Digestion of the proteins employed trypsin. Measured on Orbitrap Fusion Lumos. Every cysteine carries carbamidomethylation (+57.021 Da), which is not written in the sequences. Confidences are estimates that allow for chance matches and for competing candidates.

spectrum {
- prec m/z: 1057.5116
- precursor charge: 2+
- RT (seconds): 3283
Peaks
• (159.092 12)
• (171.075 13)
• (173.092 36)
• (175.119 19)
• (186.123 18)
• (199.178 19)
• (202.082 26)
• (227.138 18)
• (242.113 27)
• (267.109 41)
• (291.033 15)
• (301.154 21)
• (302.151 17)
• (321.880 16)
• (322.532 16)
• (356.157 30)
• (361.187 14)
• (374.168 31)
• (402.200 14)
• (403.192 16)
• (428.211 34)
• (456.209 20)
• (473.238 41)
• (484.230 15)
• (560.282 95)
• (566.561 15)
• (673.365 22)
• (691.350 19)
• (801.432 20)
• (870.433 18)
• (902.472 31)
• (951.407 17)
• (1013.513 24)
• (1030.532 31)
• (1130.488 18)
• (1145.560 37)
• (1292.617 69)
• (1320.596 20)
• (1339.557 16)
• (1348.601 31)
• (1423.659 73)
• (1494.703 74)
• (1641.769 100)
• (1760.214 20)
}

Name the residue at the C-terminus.
K (lysine).

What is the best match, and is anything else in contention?
ATSNVFAMFDQTQIHEFK (strong)

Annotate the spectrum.
b2 at 173.09 | int(SN) at 202.08 | b3-18 at 242.11 | int(HE) at 267.11 | b4-18 at 356.16 | int(NVF) at 361.19 | b4 at 374.17 | int(TSNV) at 402.20 | b5-17 at 456.21 | b5 at 473.24 | y4 at 560.28 | y5 at 673.37 | b7 at 691.35 | y6 at 801.43 | y7 at 902.47 | y8-17 at 1013.51 | y8 at 1030.53 | y9 at 1145.56 | y10 at 1292.62 | y11 at 1423.66 | y12 at 1494.70 | y13 at 1641.77

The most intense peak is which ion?
The peak at m/z 1641.769 belongs to y13, i.e. the last 13 residues (FAMFDQTQIHEFK), charge 1+.

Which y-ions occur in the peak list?
y4, y5, y6, y7, y8, y9, y10, y11, y12 and y13.

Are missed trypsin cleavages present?
The peptide contains none.